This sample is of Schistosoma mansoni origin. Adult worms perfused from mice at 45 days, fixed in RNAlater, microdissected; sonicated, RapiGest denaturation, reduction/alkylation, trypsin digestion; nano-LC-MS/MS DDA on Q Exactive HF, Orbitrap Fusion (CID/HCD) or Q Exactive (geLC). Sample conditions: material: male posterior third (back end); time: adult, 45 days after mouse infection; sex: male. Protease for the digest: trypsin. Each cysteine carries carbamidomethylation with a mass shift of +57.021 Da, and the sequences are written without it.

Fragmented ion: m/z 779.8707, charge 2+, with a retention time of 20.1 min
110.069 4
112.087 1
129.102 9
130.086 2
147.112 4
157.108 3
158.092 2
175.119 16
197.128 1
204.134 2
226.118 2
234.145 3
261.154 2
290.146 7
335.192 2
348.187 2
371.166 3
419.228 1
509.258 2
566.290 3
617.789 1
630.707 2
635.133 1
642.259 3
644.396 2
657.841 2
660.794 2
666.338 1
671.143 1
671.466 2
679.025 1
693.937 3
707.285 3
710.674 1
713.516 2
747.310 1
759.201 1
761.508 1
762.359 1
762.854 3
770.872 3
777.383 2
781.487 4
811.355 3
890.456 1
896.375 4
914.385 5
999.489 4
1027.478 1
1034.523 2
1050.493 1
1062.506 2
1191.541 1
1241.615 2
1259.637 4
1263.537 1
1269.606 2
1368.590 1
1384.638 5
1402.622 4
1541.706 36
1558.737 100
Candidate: RQSHCTGSLLEDR
Estimated probability: 99%
Not ruled out: none in contention
Modifications: only the fixed ones
Molecular formula: C61H103N23O23S
Theoretical neutral mass: 1557.7318 Da
Backbone bonds with an ion: 7 of 12
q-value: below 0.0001
Source protein: DUF3800 domain-containing protein (G4LX23)
Protein's organism: Schistosoma mansoni
Measured neutral mass: 1557.727 Da
Peak assignments: 110.069 immonium H | 112.087 immonium R-NH3 | 157.108 y1-H2O | 158.092 y1-NH3 | 175.119 y1 | 290.146 y2 | 509.258 b4 | 770.872 parent-H2O^2 | 890.456 y8 | 896.375 b8-H2O | 914.385 b8 | 1027.478 b9 | 1050.493 y9 | 1269.606 b11 | 1384.638 b12 | 1402.622 y12 | 1558.737 parent
Probably co-isolated: ANNPQGAKPNFASGGK (2+), giving 147.112 y1 | 204.134 y2 | 261.154 y3 | 348.187 y4 | 419.228 y5 | 566.290 y6